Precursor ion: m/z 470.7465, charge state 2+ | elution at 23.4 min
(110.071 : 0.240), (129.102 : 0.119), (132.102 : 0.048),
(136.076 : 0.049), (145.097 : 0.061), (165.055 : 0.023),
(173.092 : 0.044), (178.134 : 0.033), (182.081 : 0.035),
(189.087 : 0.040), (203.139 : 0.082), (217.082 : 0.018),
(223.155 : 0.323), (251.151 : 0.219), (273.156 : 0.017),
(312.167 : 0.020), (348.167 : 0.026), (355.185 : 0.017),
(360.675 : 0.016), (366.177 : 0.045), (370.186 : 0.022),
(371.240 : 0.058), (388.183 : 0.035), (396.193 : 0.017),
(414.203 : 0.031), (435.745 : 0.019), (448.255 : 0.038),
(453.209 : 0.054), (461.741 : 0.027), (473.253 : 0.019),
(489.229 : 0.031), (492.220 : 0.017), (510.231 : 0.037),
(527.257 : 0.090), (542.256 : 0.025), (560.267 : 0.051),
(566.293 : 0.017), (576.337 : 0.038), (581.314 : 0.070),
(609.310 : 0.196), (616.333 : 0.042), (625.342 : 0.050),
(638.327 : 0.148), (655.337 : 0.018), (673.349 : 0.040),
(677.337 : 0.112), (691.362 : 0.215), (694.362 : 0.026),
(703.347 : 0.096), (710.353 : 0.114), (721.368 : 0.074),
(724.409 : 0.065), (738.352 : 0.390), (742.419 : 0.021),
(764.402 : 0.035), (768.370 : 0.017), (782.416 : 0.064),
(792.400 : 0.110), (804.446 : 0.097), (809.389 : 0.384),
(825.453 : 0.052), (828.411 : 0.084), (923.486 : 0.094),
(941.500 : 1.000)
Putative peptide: DTVRHEAL (firm, 99%)
PTMs: none; Elemental formula: C39H65N13O14; Calculated mass: 939.4774 Da; Backbone bonds with an ion: 6 of 7; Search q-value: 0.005; Protein: Cytoplasmic dynein 1 heavy chain 1 (DYNC1H1, Q14204); Position in protein: 2573-2580; Measured neutral mass: 939.478 Da
Peak assignments:
| m/z | ion |
|---|---|
| 110.071 | imm. H |
| 132.102 | y1 |
| 189.087 | a2 |
| 203.139 | y2 |
| 217.082 | b2 |
| 360.675 | b6-H2O 2+ |
| 396.193 | b7-H2O 2+ |
| 461.741 | precursor-H2O 2+ |
| 581.314 | a5 |
| 609.310 | b5 |
| 625.342 | y5 |
| 724.409 | y6 |
| 738.352 | b6 |
| 809.389 | b7 |
| 825.453 | y7 |
Likely interfering peptide: HIDSGKTAL, 2+, precursor 471.26. Ions: b2 251.151, b3 366.177, b4 453.209, b5 510.231, y6 576.337, b6 638.327, y7 691.362, y8 804.446

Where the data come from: Sample: Homo sapiens. The sample: material: primary tumor tissue (colon); clinical group: colorectal adenocarcinoma; extract: HLA class I peptides (W6/32 immunoprecipitation). Protease digestion: not performed. The instrument was Orbitrap Ascend.